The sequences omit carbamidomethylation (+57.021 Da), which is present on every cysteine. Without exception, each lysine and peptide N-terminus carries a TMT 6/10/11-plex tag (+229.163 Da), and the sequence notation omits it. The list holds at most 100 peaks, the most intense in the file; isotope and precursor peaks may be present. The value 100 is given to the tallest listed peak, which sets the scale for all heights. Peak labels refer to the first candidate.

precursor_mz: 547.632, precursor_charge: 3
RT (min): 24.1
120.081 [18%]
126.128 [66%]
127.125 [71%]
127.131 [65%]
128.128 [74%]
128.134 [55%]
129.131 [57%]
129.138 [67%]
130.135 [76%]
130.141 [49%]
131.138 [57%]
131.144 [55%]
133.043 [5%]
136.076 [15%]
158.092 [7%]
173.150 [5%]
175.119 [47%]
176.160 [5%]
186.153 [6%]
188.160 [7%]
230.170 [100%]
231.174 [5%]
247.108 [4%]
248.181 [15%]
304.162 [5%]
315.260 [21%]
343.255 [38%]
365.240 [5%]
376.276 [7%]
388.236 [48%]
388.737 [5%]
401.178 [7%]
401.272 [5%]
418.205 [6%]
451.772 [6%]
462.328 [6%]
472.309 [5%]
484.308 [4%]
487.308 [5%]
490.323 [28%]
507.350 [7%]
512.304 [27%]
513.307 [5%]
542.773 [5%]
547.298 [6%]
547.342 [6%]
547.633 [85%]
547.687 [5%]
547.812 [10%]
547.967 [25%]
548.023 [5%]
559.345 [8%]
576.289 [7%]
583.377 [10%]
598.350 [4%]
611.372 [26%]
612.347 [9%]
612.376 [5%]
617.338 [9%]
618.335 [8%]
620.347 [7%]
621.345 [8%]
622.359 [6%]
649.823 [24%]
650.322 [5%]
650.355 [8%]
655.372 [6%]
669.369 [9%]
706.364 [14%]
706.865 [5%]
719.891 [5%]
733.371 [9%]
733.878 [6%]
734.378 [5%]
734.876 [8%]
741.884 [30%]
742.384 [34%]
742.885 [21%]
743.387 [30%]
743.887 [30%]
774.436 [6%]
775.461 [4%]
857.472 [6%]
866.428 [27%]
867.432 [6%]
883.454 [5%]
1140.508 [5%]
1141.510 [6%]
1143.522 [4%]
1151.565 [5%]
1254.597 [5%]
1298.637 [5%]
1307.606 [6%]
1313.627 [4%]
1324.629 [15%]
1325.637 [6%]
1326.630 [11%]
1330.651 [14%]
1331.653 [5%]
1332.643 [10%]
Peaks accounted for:
y(1) +R: 175.119
y(2) +E: 304.162
y(3) +N: 418.205
y(4) +K: 775.461
y(4)^2: 388.236
y(7) +CTD: 1151.565
y(7)^2: 576.289
y(8) +F: 1298.637
y(8)^2: 649.823
b(1) +L: 343.255
b(2) +F: 490.323
b(3) +C: 650.355
b(5) +TD: 866.428
b(6)^2 +K: 612.347
b(7)^2 +N: 669.369
y(1)-NH3: 158.092
y(3)-NH3: 401.178
b(2)-H2O: 472.309
a(1): 315.260
a(2): 462.328
a(3): 622.359
precursor^3: 547.633
imm F: 120.081
imm C(cam): 133.043
tag ion: 230.170
reporter: 126.128
reporter: 127.125
reporter: 127.131
reporter: 128.128
reporter: 128.134
reporter: 129.131
reporter: 129.138
reporter: 130.135
reporter: 130.141
reporter: 131.138
reporter: 131.144
tag ion iso1: 231.174
y(4)^2 iso1: 388.737
precursor^3 iso1: 547.967
y(8)^2 iso1: 650.322
b(5) iso1: 867.432
Likeliest peptide: LFCTDKNER (0.99)
Calculated monoisotopic mass: 1639.8758 Da
Matched intensity: 69%
Cleavages seen: 7 of 8
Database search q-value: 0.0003
Precursor neutral mass: 1639.874 Da

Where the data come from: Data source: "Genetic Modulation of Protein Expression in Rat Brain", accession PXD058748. Organism: Rattus norvegicus. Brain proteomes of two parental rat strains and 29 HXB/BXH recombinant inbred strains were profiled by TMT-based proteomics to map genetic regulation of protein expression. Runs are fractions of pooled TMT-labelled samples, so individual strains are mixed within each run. The protease used was trypsin. Mass spectrometer Orbitrap Fusion, fragmentation HCD.